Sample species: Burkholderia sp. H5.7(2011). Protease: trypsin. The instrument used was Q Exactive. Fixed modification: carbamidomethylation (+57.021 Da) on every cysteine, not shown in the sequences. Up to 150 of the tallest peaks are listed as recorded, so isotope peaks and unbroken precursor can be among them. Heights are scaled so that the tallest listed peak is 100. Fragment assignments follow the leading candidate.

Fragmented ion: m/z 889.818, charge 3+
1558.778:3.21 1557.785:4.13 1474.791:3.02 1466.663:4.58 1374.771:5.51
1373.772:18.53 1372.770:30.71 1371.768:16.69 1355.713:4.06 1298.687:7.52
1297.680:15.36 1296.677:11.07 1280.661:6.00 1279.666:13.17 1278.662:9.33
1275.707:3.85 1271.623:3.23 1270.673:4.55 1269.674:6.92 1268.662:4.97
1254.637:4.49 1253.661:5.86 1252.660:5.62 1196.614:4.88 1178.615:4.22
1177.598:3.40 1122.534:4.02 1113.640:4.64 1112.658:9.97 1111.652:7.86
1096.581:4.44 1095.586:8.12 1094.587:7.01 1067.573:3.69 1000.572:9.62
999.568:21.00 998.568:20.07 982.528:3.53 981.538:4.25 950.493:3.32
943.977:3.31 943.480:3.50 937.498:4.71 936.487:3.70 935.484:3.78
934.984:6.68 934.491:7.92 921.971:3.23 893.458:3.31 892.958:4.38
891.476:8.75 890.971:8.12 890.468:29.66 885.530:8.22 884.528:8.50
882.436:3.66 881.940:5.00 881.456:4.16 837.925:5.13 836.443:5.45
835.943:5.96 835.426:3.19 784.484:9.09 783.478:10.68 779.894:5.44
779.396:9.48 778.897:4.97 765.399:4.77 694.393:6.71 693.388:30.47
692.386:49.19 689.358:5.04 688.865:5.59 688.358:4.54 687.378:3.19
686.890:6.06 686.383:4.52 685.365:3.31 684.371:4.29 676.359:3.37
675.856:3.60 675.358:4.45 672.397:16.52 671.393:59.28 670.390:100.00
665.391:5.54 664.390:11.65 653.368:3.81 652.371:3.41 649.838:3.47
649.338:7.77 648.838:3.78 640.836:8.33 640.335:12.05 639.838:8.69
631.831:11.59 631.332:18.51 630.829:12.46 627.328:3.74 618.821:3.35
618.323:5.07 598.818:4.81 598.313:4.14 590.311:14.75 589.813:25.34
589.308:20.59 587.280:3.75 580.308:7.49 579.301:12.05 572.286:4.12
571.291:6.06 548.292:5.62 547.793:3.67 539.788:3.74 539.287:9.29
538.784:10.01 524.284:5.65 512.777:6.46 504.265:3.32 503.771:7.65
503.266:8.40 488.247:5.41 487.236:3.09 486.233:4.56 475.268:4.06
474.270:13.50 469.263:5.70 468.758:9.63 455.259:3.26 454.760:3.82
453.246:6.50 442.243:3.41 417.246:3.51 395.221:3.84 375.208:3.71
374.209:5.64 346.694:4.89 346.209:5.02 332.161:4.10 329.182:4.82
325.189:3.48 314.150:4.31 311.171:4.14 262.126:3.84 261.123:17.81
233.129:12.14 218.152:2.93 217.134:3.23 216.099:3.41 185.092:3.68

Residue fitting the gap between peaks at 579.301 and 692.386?
The gap is 113.085, which matches leucine or isoleucine (L/I), residue mass 113.084.

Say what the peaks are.
216.099	internal NT
218.152	y2
233.129	internal PY-CO
261.123	internal PY
262.126	internal PY isotope
314.150	internal PFS-H2O
325.189	internal PVGA
329.182	y3-NH3
332.161	internal PFS
346.209	y3
346.694	b6++
374.209	internal PYI
395.221	b7++
417.246	y4
442.243	b4
453.246	internal PVGAQ
468.758	b8++
469.263	b8++ isotope
474.270	y5
503.266	b9-H2O++
503.771	b9-H2O++ isotope
524.284	internal PVGAQA
538.784	b10-H2O++
539.287	b10-H2O++ isotope
539.788	b10-H2O++ 2nd isotope
547.793	b10++
579.301	b5
580.308	b5 isotope
589.308	b11-H2O++
589.813	b11-NH3++
590.311	b11-NH3++ isotope
598.313	b11++
598.818	b11++ isotope
639.838	b12-H2O++
640.335	b12-NH3++
640.836	b12-NH3++ isotope
648.838	b12++
653.368	y7-NH3
664.390	a6
665.391	a6 isotope
670.390	y7
671.393	y7 isotope
672.397	y7 2nd isotope
675.358	b6-NH3
676.359	b6-NH3 isotope
686.383	y13++
686.890	y13++ isotope
688.358	b13-H2O++
688.865	b13-NH3++
692.386	b6
693.388	b6 isotope
694.393	b6 2nd isotope
778.897	b14++
783.478	y8
784.484	y8 isotope
835.426	b15++
884.528	y9
885.530	y9 isotope
934.491	b17-NH3++
981.538	y10-NH3
998.568	y10
999.568	y10 isotope
1000.572	y10 2nd isotope
1094.587	b10
1095.586	b10 isotope
1096.581	b10 2nd isotope
1111.652	y11
1112.658	y11 isotope
1177.598	b11-H2O
1178.615	b11-NH3
1252.660	b24-NH3++
1278.662	b12-H2O
1279.666	b12-NH3
1280.661	b12-NH3 isotope
1296.677	b12
1297.680	b12 isotope
1298.687	b12 2nd isotope
1371.768	y13

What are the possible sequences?
VRGEHLPFSATTPYINTIPVGAQAK
Probability correct: 0.99